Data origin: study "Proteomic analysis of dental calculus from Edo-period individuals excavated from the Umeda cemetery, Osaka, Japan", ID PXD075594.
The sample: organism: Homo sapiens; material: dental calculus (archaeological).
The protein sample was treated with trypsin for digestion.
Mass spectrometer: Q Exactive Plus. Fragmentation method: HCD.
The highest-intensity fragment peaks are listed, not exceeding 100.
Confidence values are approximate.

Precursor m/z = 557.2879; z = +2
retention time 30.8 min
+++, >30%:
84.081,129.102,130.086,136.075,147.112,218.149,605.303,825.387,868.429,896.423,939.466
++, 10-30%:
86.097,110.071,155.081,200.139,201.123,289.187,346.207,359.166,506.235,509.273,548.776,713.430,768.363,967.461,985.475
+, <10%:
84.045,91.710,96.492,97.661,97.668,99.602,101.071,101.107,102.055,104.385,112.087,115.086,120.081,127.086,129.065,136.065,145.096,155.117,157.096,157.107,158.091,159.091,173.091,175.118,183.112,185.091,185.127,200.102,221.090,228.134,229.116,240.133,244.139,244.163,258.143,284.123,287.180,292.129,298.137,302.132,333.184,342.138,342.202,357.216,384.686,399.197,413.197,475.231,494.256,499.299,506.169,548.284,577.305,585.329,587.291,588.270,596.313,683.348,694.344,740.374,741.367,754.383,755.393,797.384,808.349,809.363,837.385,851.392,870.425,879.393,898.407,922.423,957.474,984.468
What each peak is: imm(K-NH3) 84.081, internal GA-CO 101.071, imm(K) 101.107, imm(R-NH3) 112.087, imm(F) 120.081, internal GA 129.065, y(1)-H2O 129.102, y(1)-NH3 130.086, imm(Y) 136.075, y(1) 147.112, internal GAA 200.102, y(2)-H2O 200.139, y(2)-NH3 201.123, y(2) 218.149, internal YG 221.090, b(2) 244.139, y(3) 289.187, internal YGA 292.129, b(3)-NH3 342.138, y(4) 346.207, b(3) 359.166, b(6)++ 384.686, b(7)++ 413.197, b(9)-H2O++ 475.231, b(4) 506.235, y(5) 509.273, prec-H2O++ 548.284, prec-NH3++ 548.776, a(5) 577.305, b(5)-H2O 587.291, b(5)-NH3 588.270, b(5) 605.303, a(6) 740.374, b(6) 768.363, b(7) 825.387, a(8) 868.429, y(8) 870.425, b(8)-NH3 879.393, b(8) 896.423, a(9) 939.466, y(9) 957.474, b(9) 967.461
Candidates:
* RSN(deam)FVYGAAK, firm, 99%
Modified residues: deamidation on N3 | Molecular formula: C50H76N14O15 | Calculated monoisotopic mass: 1112.5615 Da | Precursor error: -0.2 ppm | Cleavages seen: 9 of 9 | Order taken from the database: none